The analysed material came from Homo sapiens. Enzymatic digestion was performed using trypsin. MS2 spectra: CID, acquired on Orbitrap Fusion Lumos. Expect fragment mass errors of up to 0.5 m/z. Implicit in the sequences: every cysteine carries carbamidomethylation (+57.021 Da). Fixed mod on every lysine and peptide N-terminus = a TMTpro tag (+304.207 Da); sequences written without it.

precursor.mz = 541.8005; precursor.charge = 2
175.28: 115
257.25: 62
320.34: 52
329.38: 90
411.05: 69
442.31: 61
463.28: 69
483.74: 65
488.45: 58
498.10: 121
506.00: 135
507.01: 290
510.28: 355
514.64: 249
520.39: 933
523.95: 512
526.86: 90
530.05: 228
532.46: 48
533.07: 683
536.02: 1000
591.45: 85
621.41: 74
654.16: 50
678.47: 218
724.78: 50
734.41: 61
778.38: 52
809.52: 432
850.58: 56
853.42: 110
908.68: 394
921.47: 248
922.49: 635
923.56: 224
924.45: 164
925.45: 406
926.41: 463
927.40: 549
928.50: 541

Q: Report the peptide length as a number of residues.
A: It contains 8 residues.

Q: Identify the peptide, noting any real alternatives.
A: GTSAGMVR - almost certain, 99%

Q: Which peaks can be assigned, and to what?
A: {"175.28": "y1", "257.25": "y2-NH3", "463.28": "b2", "532.46": "b3-H2O", "533.07": "precursor-H2O++", "621.41": "b4", "678.47": "b5", "809.52": "b6", "908.68": "b7"}

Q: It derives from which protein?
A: Protein FAM118B (FAM118B, Q9BPY3), residues 325 to 332.